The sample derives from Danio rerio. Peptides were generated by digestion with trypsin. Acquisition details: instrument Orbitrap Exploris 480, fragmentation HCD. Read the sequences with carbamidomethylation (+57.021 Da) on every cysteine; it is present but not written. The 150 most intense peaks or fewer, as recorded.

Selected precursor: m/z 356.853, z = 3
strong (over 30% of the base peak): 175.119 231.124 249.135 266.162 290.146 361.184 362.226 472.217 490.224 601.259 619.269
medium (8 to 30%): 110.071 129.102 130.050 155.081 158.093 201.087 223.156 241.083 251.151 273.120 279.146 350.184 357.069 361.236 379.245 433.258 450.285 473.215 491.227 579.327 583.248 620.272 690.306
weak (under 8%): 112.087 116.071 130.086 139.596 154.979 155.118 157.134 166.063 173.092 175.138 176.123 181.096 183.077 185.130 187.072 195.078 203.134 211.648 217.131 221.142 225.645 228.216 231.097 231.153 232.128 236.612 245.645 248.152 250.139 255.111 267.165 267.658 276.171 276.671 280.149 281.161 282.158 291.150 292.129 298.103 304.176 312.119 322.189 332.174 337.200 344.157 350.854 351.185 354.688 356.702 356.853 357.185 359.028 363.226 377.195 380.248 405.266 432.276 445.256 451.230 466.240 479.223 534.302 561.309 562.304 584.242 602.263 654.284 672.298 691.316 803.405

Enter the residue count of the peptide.
A total of 9 residues.

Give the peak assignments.
| m/z | ion |
|---|---|
| 175.12 | y_1 +R |
| 290.15 | y_2 +D |
| 361.18 | y_3 +A |
| 181.10 | y_3(2+) |
| 490.22 | y_4 +E |
| 619.27 | y_5 +E |
| 690.31 | y_6 +A |
| 266.16 | b_2 +KH |
| 379.25 | b_3 +I |
| 450.29 | b_4 +A |
| 225.65 | b_4(2+) |
| 579.33 | b_5 +E |
| 354.69 | b_6(2+) +E |
| 158.09 | y_1-17 |
| 273.12 | y_2-17 |
| 344.16 | y_3-17 |
| 472.22 | y_4-18 |
| 236.61 | y_4-18(2+) |
| 601.26 | y_5-18 |
| 672.30 | y_6-18 |
| 248.15 | b_2-18 |
| 249.14 | b_2-17 |
| 361.24 | b_3-18 |
| 432.28 | b_4-18 |
| 433.26 | b_4-17 |
| 217.13 | b_4-17(2+) |
| 561.31 | b_5-18 |
| 562.30 | b_5-17 |
| 281.16 | b_5-18(2+) |
| 356.85 | precursor(3+) |
| 157.13 | int IA-28 |
| 173.09 | int AE-28 |
| 183.08 | int AE-18 |
| 185.13 | int IA |
| 187.07 | int AD |
| 201.09 | int AE |
| 223.16 | int HI-28 |
| 251.15 | int HI |
| 322.19 | int HIA |
| 451.23 | int HIAE |
| 110.07 | imm H |
| 112.09 | imm R-17 |
| 176.12 | y_1 13C |
| 250.14 | b_2-17 13C |
| 267.17 | b_2 13C |
| 291.15 | y_2 13C |
| 357.19 | precursor(3+) 13C |
| 380.25 | b_3 13C |
| 473.22 | y_4-18 13C |
| 491.23 | y_4 13C |
| 602.26 | y_5-18 13C |
| 620.27 | y_5 13C |
| 691.32 | y_6 13C |

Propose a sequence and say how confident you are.
1. KHIAEEADR	very strong

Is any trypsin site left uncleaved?
1 in total, after K1.

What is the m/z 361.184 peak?
For m/z 361.184, the assignment is y_3: the last 3 residues (ADR), charge 1+.

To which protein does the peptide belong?
Tropomyosin alpha-1 chain (tpma, P13104), residues 152 to 160 (other genes whose proteins hold it: 4).